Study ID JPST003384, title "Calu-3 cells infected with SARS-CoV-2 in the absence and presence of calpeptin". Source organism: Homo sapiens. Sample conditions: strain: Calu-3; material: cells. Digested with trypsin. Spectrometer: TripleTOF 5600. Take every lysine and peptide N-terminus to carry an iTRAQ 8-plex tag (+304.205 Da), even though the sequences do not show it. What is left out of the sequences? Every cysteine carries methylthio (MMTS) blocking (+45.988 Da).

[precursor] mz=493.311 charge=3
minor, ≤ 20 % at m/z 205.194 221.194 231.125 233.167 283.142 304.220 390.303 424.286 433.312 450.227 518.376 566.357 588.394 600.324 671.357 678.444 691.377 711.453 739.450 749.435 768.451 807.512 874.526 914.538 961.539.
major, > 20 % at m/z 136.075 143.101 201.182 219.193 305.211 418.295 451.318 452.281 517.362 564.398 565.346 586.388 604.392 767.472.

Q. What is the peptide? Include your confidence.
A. LVSYFIK (99%)

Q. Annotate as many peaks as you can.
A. [(451.318, "y1"), (564.398, "y2"), (711.453, "y3"), (874.526, "y4"), (418.295, "b1"), (517.362, "b2"), (604.392, "b3"), (767.472, "b4"), (914.538, "b5"), (586.388, "b3-H2O"), (749.435, "b4-H2O"), (390.303, "a1"), (136.075, "Imm-Y"), (305.211, "intact tag")]

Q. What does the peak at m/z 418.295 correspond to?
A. The peak at m/z 418.295 belongs to b1, i.e. the first residue (L), charge 1+.